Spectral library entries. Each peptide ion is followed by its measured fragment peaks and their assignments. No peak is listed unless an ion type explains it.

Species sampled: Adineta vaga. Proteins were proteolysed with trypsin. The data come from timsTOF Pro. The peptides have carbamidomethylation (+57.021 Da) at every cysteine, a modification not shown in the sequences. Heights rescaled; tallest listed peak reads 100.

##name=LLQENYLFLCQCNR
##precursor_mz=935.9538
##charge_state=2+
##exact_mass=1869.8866
# m/z,Abund,assignment
355.236,22,b3
449.194,22,y3
484.276,16,b4
577.254,50,y4
581.294,18,b5-NH3
598.327,12,b5
737.283,100,y5
744.358,26,b6-NH3
761.383,59,b6
814.358,25,y12-NH3²⁺
822.864,12,y12²⁺
850.368,93,y6
857.442,23,b7-NH3
874.470,15,b7
926.961,16,precursor-H2O²⁺
927.446,15,precursor-NH3²⁺
997.436,96,y7
1021.529,15,b8
1110.518,35,y8
1111.518,41,y8+i
1134.621,13,b9
1273.579,16,y9
1387.618,12,y10
END
How sure: 99%

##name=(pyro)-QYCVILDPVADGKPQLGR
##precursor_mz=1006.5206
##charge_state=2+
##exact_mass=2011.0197
# m/z,Abund,assignment
435.134,42,b3
441.268,7,int. VILD
473.290,8,y4
506.205,20,a4
534.203,100,b4
568.312,5,int. PVADGK
569.321,55,y11²⁺
570.334,65,y5
619.289,15,a5
626.835,6,y12²⁺
647.286,84,b5
739.917,7,y14²⁺
755.452,43,y7
760.367,19,b6
870.468,10,y8
941.517,18,y9
1137.641,48,y11
1252.667,33,y12
1365.751,13,y13
END
How sure: 99%

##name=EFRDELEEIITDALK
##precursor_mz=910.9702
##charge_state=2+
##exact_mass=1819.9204
# m/z,Abund,assignment
331.235,53,y3
433.221,9,b3
446.262,20,y4
524.730,8,b8²⁺
547.309,41,y5
548.252,10,b4
581.275,18,b9²⁺
637.820,39,b10²⁺
660.395,28,y6
677.290,20,b5
679.838,12,b11-NH3²⁺
745.854,20,b12²⁺
773.481,17,y7
781.377,27,b13²⁺
790.365,10,b6
837.910,13,b14²⁺
846.450,59,y14²⁺
901.962,100,precursor-H2O²⁺
919.413,35,b7
1031.560,8,y9
1048.460,72,b8
1133.542,10,a9
1161.543,42,b9
1274.628,21,b10
1490.715,12,b12
1561.743,7,b13
END
How sure: 99%

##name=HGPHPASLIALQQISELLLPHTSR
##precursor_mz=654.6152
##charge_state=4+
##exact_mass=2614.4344
# m/z,Abund,assignment
330.167,19,int. ISE
333.660,7,b7-H2O²⁺
342.664,7,b7²⁺
390.200,11,b8-H2O²⁺
399.207,23,b8²⁺
401.206,7,a4
429.201,22,b4
455.748,19,b9²⁺
491.269,32,b10²⁺
500.256,17,y4
547.809,17,b11²⁺
548.315,18,b11²⁺+i
580.281,9,y5-NH3
597.311,100,y5
611.840,7,b12²⁺
675.868,9,b13²⁺
676.366,13,b13²⁺+i
684.327,8,b7
710.395,39,y6
752.910,16,y13-NH3²⁺
769.407,7,a8
779.398,7,b8-H2O
797.402,21,b8
823.471,23,y7
910.493,19,b9
981.526,27,b10
1065.603,7,y9
1094.612,12,b11
1152.639,14,y10
END
How sure: 99%